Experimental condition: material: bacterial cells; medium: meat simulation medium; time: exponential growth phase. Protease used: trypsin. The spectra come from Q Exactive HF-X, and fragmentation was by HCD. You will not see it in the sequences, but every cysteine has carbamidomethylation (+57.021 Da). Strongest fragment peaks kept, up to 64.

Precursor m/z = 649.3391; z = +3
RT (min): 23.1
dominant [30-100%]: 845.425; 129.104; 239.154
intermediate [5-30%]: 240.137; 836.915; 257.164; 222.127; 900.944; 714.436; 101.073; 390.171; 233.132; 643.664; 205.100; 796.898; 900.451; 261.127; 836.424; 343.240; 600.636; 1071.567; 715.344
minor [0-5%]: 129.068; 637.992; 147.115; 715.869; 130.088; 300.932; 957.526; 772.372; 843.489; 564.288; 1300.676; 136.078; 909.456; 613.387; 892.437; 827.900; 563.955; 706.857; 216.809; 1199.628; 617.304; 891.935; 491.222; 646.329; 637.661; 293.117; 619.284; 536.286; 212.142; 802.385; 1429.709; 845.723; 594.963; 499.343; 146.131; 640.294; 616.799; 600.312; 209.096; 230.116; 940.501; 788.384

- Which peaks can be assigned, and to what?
  imm. Q (101.073); y1-H2O (129.104); y1-NH3 (130.088); imm. Y (136.078); y1 (147.115); internal-TQ (230.116); internal-PY-CO (233.132); b2-H2O (239.154); b2-NH3 (240.137); b2 (257.164); internal-PY (261.127); internal-YE (293.117); y3 (343.240); internal-PYE (390.171); internal-PYET (491.222); y4 (499.343); y9++ (536.286); y14+++ (563.955); y14+++ M+1 (564.288); y10++ (600.312); y5 (613.387); internal-PYETQ (619.284); parent-NH3+++ (643.664); b5 (646.329); y12-NH3++ (706.857); y6 (714.436); y13-NH3++ (788.384); y13++ (796.898); b13++ (802.385); y14-H2O++ (836.424); y14-NH3++ (836.915); y7 (843.489); y14++ (845.425); b15-NH3++ (891.935); b15-NH3++ M+1 (892.437); b15++ (900.451); y15-NH3++ (900.944); y15++ (909.456); y8-NH3 (940.501); y8 (957.526); y9 (1071.567); y10 (1199.628); y11 (1300.676); y12 (1429.709)

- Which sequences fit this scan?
  KQPYETQNNETNRPVK (confidence 99%)